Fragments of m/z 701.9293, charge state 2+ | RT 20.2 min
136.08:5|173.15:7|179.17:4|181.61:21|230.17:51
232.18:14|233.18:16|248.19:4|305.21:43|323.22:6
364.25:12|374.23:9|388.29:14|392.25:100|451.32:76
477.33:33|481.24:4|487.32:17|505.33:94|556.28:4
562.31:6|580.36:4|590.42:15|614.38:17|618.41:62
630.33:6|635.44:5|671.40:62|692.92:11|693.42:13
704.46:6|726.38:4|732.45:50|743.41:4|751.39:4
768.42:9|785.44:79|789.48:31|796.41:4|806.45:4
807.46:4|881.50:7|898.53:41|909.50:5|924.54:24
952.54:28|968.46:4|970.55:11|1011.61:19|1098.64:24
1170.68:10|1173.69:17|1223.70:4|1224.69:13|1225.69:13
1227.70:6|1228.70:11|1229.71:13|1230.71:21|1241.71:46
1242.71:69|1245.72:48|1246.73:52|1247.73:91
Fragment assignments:
451.32 → y1 +K(+304.21)
614.38 → y2 +Y
671.40 → y3 +G
785.44 → y4 +N
898.53 → y5 +I
1011.61 → y6 +I
392.25 → b1 +(+304.21)-S
505.33 → b2 +I
618.41 → b3 +I
732.45 → b4 +N
789.48 → b5 +G
952.54 → b6 +Y
768.42 → y4-NH3
881.50 → y5-NH3
487.32 → b2-H2O
364.25 → a1
477.33 → a2
590.42 → a3
704.46 → a4
924.54 → a6
692.92 → p-H2O^2+
693.42 → p-NH3^2+
136.08 → immonium Y
305.21 → tag ion
Peptide call: (+304.21)-SIINGYK(+304.21) (99%)
Modified residues: a TMTpro tag on the N-terminus and a TMTpro tag on K7; Chemical formula: C52[13C]14H109N11[15N]4O17; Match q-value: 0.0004; Measured neutral mass: 1401.844 Da

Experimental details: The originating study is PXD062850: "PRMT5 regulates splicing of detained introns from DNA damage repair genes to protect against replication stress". The sample was prepared from Homo sapiens. Experimental condition: material: Merkel cell carcinoma cells. Enzymatic digestion was performed using trypsin. Fragment spectra were generated by HCD and measured on Orbitrap Eclipse.